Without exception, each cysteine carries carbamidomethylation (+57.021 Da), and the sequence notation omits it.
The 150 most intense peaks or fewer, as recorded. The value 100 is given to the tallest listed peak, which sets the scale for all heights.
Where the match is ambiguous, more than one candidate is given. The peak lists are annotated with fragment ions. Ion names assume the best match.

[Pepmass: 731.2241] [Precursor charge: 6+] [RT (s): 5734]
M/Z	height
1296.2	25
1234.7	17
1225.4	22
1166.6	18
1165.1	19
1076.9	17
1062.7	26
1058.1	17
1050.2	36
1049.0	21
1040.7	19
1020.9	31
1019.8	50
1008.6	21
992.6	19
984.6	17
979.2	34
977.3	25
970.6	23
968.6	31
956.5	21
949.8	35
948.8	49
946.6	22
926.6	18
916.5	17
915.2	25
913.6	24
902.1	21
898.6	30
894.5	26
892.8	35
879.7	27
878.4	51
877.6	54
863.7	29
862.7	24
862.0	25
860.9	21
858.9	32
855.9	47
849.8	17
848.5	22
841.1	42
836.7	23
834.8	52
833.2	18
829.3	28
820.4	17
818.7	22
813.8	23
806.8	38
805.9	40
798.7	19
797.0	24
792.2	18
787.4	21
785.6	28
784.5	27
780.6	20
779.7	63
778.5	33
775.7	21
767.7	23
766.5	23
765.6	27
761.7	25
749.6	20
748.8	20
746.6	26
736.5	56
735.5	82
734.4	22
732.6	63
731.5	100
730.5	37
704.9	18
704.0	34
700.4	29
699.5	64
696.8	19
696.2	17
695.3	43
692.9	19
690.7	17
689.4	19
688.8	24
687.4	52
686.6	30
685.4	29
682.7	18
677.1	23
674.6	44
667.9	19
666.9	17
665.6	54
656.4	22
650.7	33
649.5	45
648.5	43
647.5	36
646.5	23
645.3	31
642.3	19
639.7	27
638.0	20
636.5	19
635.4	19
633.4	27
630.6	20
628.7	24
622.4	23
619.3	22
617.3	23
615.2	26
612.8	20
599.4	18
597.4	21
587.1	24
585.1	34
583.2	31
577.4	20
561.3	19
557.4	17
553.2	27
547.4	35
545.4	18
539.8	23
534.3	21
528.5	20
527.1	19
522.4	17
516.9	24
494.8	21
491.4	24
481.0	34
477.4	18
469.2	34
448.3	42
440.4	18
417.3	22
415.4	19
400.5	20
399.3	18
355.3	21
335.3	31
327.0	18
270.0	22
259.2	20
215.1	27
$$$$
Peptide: unidentified
Precursor neutral mass: 4381.301 Da

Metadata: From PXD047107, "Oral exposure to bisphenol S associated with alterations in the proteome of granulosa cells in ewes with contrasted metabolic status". The sample was obtained from Ovis aries. Peptides were produced with trypsin as the protease. Spectrometer: LTQ Orbitrap Velos. Fragment masses are of low resolution, good to about 0.5 m/z.